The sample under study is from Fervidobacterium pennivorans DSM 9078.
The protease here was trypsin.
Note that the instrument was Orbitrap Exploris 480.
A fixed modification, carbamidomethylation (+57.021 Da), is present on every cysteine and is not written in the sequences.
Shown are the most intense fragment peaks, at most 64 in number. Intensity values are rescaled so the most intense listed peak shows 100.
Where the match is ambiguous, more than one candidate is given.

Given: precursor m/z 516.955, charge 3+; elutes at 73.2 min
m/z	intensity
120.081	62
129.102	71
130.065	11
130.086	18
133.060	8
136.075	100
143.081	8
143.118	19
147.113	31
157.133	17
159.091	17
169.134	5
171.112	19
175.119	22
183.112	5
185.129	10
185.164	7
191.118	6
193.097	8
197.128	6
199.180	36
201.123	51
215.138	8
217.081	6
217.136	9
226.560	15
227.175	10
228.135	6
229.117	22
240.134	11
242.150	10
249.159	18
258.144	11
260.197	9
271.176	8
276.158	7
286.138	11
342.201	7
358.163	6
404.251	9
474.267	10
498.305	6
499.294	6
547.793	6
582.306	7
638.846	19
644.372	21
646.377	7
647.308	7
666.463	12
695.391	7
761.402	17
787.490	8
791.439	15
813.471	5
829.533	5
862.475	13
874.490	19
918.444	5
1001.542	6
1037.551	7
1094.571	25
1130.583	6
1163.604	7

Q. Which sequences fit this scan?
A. ILDIGYLDEIKEK
Est. probability: 99%

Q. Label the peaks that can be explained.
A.
129.102 → y1-18
130.086 → y1-17
136.075 → immonium Y
147.113 → y1
199.180 → a2
227.175 → b2
258.144 → y2-18
276.158 → y2
286.138 → internal DIG
342.201 → b3
358.163 → internal LDE
404.251 → y3
547.793 → y9^2
646.377 → y5
761.402 → y6
874.490 → y7
1037.551 → y8
1094.571 → y9
Likely interfering peptide: GLAFGLGIER, charge 2, m/z 516.80; its peaks: b2 171.112, y1 175.119, b3 242.150, y4 474.267, y6 644.372, y7 791.439, y8 862.475